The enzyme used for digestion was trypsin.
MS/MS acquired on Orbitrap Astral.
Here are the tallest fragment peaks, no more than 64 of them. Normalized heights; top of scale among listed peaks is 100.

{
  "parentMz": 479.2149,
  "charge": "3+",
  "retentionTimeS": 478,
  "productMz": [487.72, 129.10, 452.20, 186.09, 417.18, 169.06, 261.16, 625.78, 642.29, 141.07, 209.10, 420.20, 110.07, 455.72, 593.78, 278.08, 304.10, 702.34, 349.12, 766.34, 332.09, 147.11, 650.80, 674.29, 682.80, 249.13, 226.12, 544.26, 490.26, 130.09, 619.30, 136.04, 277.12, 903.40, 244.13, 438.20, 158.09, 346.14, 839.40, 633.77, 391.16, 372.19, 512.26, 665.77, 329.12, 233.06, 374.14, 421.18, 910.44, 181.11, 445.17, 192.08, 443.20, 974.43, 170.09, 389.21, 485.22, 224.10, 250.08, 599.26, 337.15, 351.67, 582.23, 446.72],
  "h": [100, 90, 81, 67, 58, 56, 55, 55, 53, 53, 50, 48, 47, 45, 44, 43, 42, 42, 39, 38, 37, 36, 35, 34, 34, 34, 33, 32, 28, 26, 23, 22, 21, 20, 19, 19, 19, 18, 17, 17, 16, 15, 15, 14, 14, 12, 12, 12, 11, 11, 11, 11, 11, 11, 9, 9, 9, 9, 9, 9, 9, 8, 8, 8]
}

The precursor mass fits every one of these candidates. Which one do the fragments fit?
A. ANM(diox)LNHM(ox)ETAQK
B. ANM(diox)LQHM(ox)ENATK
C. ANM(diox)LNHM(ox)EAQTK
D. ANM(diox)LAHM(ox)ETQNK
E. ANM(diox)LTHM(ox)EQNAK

D, i.e. ANM(diox)LAHM(ox)ETQNK. Tally of matched b and y ions: 8 for A, 8 for B, 8 for C, 15 for D and 8 for E.

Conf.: very likely
Ions assigned:
147.11 → y(1) +K
261.16 → y(2) +N
389.21 → y(3) +Q
490.26 → y(4) +T
619.30 → y(5) +E
766.34 → y(6) +M(ox)
903.40 → y(7) +H
452.20 → y(7)^2
974.43 → y(8) +A
487.72 → y(8)^2
544.26 → y(9)^2 +L
625.78 → y(10)^2 +M(diox)
682.80 → y(11)^2 +N
186.09 → b(2) +AN
349.12 → b(3) +M(diox)
129.10 → y(1)-18
130.09 → y(1)-17
244.13 → y(2)-17
372.19 → y(3)-17
702.34 → y(6)-64
839.40 → y(7)-64
420.20 → y(7)-64^2
443.20 → y(7)-18^2
910.44 → y(8)-64
455.72 → y(8)-64^2
512.26 → y(9)-64^2
593.78 → y(10)-64^2
650.80 → y(11)-64^2
674.29 → y(11)-17^2
169.06 → b(2)-17
332.09 → b(3)-17
445.17 → b(4)-17
158.09 → a(2)
181.11 → int(AH-28)
209.10 → int(AH)
249.13 → int(M(diox)L-28)
250.08 → int(NM(diox)-28)
277.12 → int(M(diox)L)
278.08 → int(NM(diox))
391.16 → int(NM(diox)L)
485.22 → int(M(diox)LAH)
110.07 → immonium H